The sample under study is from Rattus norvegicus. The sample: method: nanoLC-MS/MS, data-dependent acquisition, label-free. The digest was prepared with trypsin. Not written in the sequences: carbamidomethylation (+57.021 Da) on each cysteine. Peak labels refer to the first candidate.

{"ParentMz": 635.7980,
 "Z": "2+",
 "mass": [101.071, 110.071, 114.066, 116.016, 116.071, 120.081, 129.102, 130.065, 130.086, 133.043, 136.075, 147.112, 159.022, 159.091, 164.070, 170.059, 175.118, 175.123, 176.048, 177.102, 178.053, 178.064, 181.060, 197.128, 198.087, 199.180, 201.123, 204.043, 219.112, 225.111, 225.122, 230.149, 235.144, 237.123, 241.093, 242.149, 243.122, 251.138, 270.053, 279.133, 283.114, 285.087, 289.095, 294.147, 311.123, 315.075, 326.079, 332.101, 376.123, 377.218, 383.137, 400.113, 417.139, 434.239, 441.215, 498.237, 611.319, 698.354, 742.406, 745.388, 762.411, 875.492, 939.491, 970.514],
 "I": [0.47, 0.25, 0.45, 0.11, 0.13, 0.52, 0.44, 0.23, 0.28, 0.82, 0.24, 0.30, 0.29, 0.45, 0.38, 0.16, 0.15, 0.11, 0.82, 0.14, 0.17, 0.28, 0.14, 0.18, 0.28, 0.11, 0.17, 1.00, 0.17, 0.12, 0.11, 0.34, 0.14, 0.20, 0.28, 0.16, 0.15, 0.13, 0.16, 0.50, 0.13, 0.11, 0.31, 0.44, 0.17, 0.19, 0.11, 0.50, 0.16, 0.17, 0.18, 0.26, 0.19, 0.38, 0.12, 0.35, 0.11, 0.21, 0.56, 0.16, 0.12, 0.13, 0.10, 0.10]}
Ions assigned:
mz,ion
147.112,y1+
294.147,y2+
441.215,y3+
498.237,y4+
611.319,y5+
698.354,y6+
939.491,y8+
204.043,b1+
332.101,b2+
129.102,y1-H2O+
130.086,y1-NH3+
230.149,y2-CH4SO+
377.218,y3-CH4SO+
434.239,y4-CH4SO+
762.411,y7-CH4SO+
875.492,y8-CH4SO+
315.075,b2-NH3+
176.048,a1+
101.071,Q immonium
120.081,F immonium
133.043,C(cam) immonium
Proposed peptide: [+43.0058]-CQLQSLGFM[+15.9949]K, 90%
Error: -2.5 ppm
Matched intensity: 47%
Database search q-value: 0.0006
Neutral mass: 1269.581 Da